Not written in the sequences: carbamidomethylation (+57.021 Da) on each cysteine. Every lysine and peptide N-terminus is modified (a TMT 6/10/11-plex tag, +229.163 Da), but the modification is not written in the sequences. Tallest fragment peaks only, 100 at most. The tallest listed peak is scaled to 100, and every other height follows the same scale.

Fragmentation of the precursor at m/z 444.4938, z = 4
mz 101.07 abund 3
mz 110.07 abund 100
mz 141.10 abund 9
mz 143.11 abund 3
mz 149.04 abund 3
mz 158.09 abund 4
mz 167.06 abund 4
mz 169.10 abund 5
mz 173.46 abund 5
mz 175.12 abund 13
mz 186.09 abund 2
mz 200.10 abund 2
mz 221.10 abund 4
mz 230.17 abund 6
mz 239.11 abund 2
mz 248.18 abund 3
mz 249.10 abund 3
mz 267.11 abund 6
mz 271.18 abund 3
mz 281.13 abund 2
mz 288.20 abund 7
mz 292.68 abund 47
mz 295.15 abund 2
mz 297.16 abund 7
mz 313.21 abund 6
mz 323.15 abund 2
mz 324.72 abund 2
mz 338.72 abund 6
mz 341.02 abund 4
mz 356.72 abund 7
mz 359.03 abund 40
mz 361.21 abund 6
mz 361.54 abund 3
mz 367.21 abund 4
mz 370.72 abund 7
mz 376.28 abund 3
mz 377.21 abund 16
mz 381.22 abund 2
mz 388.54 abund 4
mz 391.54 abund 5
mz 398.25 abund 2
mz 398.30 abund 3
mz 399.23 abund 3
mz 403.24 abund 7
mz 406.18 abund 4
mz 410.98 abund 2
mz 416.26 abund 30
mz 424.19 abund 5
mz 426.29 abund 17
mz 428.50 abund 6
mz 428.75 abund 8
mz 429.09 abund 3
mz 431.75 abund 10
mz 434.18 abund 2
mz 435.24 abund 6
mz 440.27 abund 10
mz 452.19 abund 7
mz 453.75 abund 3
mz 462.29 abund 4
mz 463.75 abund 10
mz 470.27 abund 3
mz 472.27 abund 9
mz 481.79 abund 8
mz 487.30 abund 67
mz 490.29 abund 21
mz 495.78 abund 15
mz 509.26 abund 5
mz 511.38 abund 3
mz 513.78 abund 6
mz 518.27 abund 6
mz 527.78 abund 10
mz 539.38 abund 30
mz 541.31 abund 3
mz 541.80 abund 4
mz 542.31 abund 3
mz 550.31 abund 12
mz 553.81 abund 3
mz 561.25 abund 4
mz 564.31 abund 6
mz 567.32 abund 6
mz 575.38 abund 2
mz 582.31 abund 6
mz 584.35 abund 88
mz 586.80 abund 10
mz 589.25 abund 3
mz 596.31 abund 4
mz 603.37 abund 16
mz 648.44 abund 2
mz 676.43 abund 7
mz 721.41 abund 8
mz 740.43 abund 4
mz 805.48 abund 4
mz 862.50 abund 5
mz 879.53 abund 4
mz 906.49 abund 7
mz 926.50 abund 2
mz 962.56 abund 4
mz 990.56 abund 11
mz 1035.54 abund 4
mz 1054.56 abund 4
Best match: M[Oxidation]LLHEGQHPAQLR
Posterior probability: 0.99
Modified residues: oxidation on M1
Elemental formula: C74[13C]4H128N23[15N]O21S
Calculated mass: 1773.9511 Da
Explained intensity: 73%
Cleavages seen: 12 of 12
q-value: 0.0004
Observed mass: 1773.946 Da
Marked peaks: 101.07: Imm-Q, 110.07: Imm-H, 141.10: internal PA-CO, 158.09: y1-NH3, 169.10: internal PA, 175.12: y1, 186.09: internal GQ, 200.10: internal AQ, 230.17: whole tag, 239.11: internal HE-CO, 249.10: internal HE-H2O, 267.11: internal HE, 271.18: y2-NH3, 288.20: y2, 292.68: y5++, 297.16: internal PAQ, 323.15: internal GQH, 361.21: y6++, 370.72: b4++, 377.21: b1, 391.54: y10+++, 398.25: y3-H2O, 399.23: y3-NH3, 416.26: y3, 426.29: b2-CH4SO, 428.50: precursor-CH4SO++++, 428.75: precursor-CH4SO++++ isotope, 435.24: b5++, 452.19: internal HEGQ, 453.75: y8++, 462.29: a2, 463.75: b6++, 470.27: y4-NH3, 487.30: y4, 490.29: b2, 509.26: y9-H2O++, 518.27: y9++, 527.78: b7++, 539.38: b3-CH4SO, 567.32: y5-NH3, 575.38: a3, 584.35: y5, 586.80: y10++, 596.31: b8++, 603.37: b3, 676.43: b4-CH4SO, 721.41: y6, 740.43: b4, 805.48: b5-CH4SO, 862.50: b6-CH4SO, 906.49: y8, 926.50: b6, 990.56: b7-CH4SO, 1035.54: y9, 1054.56: b7

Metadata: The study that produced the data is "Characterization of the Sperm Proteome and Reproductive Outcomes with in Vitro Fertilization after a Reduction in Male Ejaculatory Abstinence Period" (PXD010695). Organism: Homo sapiens. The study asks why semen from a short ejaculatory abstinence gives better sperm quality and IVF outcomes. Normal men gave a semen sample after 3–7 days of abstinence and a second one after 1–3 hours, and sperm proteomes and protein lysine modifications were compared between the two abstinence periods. The peptides result from digestion with trypsin. Setup: Orbitrap Fusion, HCD.